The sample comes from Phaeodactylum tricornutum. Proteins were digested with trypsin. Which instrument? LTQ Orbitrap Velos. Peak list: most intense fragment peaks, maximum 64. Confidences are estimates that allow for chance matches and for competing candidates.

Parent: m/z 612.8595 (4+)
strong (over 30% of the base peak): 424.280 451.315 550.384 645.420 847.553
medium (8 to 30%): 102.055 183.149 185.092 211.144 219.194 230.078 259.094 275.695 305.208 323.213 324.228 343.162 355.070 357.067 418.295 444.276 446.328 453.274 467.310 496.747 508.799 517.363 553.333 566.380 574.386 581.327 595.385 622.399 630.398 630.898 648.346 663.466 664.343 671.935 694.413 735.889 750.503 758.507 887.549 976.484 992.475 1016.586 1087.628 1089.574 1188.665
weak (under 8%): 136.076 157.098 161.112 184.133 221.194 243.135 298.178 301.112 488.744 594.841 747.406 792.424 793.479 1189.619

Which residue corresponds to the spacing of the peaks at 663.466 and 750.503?
The gap amounts to 87.037; the matching residue is serine (S) at residue mass 87.032.

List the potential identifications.
(itraq8)-LVGALEEATQDGIPSLVK(itraq8), firm, 99%

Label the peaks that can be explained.
451.32: y1
550.38: y2
424.28: y5^2+
847.55: y5
645.42: b4
418.30: b1
663.47: y3
758.51: b5
211.14: internal-IP
887.55: b6
1087.63: b8
750.50: y4
185.09: internal-PS
517.36: b2
275.70: y2^2+
574.39: b3
1016.59: b7
183.15: internal-IP-28
102.06: immonium E
1188.67: b9
157.10: internal-VG
301.11: internal-QDG
243.14: internal-LE

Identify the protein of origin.
UDP-Glucose-Pyrophosphorylase/Phosphoglucomutase (UGP/PGM, B7GE51), residues 400 to 417.

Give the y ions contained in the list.
y1, y2, y3, y4 and y5.